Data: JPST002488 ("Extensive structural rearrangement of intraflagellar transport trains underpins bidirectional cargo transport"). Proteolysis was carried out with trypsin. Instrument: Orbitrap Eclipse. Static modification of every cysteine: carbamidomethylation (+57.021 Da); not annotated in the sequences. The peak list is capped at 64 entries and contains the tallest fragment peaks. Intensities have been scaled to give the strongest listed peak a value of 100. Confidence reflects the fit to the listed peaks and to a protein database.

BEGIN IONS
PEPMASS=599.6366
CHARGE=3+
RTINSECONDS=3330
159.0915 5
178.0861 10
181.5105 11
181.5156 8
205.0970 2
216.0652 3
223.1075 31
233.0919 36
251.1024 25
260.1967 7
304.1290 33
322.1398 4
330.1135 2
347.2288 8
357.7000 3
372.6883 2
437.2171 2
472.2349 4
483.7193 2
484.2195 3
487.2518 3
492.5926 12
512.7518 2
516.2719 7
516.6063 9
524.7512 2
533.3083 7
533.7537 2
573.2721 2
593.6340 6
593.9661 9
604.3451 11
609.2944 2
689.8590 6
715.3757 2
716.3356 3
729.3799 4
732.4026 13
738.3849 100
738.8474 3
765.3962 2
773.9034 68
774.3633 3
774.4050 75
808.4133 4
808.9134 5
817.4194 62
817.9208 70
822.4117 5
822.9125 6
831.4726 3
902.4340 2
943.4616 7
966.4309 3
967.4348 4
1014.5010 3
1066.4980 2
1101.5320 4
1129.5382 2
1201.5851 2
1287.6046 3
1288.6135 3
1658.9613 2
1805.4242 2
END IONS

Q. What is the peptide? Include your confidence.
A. YSAPFRDEVQAWSIK (confident, 99%)

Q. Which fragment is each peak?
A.
y2: 260.1967
y3: 347.2288
y4: 533.3083
y5: 604.3451
y6: 732.4026
y7: 831.4726
y11²⁺: 689.8590
y12²⁺: 738.3849
y12³⁺: 492.5926
y13²⁺: 773.9034
y13³⁺: 516.2719
y14²⁺: 817.4194
b2: 251.1024
b3: 322.1398
b8: 966.4309
b8²⁺: 483.7193
y6-NH3: 715.3757
y6-H2O²⁺: 357.7000
y12-H2O²⁺: 729.3799
y13-NH3²⁺: 765.3962
y14-H2O²⁺: 808.4133
y14-NH3²⁺: 808.9134
b2-H2O: 233.0919
b3-H2O: 304.1290
a2: 223.1075
p-H2O³⁺: 593.6340
p-NH3³⁺: 593.9661
imm. W: 159.0915
b8²⁺ 13C: 484.2195
y13³⁺ 13C: 516.6063
y13²⁺ 13C: 774.4050
y14²⁺ 13C: 817.9208
b8 13C: 967.4348